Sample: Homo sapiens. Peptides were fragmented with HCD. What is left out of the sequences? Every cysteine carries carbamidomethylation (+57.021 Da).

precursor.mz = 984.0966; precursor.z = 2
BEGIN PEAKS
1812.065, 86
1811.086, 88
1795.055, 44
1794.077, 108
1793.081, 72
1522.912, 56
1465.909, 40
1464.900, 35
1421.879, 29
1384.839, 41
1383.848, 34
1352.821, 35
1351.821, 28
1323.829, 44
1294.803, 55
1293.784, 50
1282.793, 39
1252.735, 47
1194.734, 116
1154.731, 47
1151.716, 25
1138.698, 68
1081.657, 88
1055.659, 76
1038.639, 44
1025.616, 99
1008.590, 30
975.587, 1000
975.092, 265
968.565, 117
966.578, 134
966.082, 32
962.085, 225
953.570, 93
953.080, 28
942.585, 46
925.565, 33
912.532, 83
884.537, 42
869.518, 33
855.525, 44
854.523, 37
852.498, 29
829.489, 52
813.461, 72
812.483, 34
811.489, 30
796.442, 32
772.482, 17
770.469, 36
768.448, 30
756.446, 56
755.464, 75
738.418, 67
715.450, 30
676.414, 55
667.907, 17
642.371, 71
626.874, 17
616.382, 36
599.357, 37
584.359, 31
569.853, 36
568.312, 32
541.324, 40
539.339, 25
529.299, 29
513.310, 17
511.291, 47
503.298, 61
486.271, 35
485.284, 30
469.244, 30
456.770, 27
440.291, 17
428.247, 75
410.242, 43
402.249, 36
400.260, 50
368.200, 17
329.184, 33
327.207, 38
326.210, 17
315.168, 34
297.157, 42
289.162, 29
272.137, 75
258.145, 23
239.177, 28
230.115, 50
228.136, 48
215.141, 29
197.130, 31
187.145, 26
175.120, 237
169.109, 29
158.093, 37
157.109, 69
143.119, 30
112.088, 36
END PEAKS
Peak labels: y1 at 175.120, y2 at 289.162, y3 at 402.249, y4 at 503.298, y5 at 616.382, y6 at 715.450, y7 at 829.489, y8 at 942.585, y9 at 1055.659, y10 at 1154.731, y11 at 1282.793, y12 at 1383.848, y17 at 1811.086, b6 at 584.359, b8 at 813.461, b9 at 912.532, b9++ at 456.770, b10 at 1025.616, b10++ at 513.310, b11 at 1138.698, b11++ at 569.853, b12 at 1252.735, b12++ at 626.874, b13 at 1351.821, b13++ at 676.414, b14 at 1464.900, b17 at 1793.081, y1-H2O at 157.109, y1-NH3 at 158.093, y2-NH3 at 272.137, y4-H2O at 485.284, y4-NH3 at 486.271, y5-NH3 at 599.357, y7-H2O at 811.489, y8-NH3 at 925.565, y9-NH3 at 1038.639, y15-NH3++ at 812.483, y17-NH3 at 1794.077, b8-NH3 at 796.442, b10-NH3 at 1008.590, b13-NH3++ at 667.907, a9 at 884.537, parent-H2O++ at 975.092, parent-NH3++ at 975.587, int(LT-CO) at 187.145, int(LT-H2O) at 197.130, int(LT) at 215.141, int(QV) at 228.136, int(TQ) at 230.115, int(GLS) at 258.145, int(GLSG) at 315.168, int(LNV) at 327.207, int(TQV) at 329.184, int(VLLN) at 440.291, immonium R-NH3 at 112.088, b13 isotope at 1352.821, b14 isotope at 1465.909
Suggested sequence: RGLSGLTQVLLNVLTLNR
Estimated probability: 99%
Calculated mass: 1966.1687 Da
Precursor mass error: +5.0 ppm
Intensity explained: 63%
Bond coverage: 13 of 17
Protein match: Glutathione hydrolase 7 (GGT7, Q9UJ14)
Protein's organism: Homo sapiens
Measured neutral mass: 1966.179 Da